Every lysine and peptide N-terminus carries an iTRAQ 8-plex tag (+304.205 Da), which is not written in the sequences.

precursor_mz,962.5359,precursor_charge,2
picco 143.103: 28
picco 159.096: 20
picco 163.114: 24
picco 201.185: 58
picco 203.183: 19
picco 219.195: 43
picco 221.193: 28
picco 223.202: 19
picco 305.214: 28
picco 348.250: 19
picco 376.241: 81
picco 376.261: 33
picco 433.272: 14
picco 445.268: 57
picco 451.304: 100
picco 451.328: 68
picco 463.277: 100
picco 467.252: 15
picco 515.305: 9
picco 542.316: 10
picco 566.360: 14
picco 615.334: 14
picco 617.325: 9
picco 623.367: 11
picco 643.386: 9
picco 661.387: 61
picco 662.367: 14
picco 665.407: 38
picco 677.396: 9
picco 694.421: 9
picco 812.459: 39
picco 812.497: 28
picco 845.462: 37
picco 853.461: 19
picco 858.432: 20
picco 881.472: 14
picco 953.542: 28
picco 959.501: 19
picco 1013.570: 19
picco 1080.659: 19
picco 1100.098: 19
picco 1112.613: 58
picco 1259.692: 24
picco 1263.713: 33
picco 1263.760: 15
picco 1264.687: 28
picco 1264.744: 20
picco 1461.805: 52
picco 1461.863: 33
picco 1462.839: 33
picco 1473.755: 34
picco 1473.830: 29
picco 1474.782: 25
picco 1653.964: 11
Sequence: ASPTPSPAVFVDK (confidence 0.99)
Modified residues: only the fixed ones; Chemical formula: C74[13C]14H142N20[15N]2O25; Error: -18.4 ppm; Share of listed intensity explained: 43%; Peptide ends: one end was not made by the enzyme
Peaks accounted for: 665.407 [y_3] | 812.497 [y_4] | 1263.713 [y_9] | 1461.805 [y_11] | 376.241 [b_1] | 463.277 [b_2] | 661.387 [b_4] | 845.462 [b_6] | 1013.570 [b_8] | 1112.613 [b_9] | 1259.692 [b_10] | 1473.755 [b_12] | 623.367 [y_9-H2O^2+] | 445.268 [b_2-H2O] | 542.316 [b_3-H2O] | 348.250 [a_1] | 953.542 [p-H2O^2+]

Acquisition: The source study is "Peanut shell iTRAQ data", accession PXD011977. The sample material stems from Arachis hypogaea. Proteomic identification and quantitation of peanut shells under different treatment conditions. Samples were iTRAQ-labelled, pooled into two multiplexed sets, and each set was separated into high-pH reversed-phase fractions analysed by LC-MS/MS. Recorded for this sample: run type: fraction series; material: shell; extract: high-pH reversed-phase peptide fraction; itraq channels: mixed treatment conditions. Proteolysis was carried out with trypsin. The peptides were measured on TripleTOF 5600.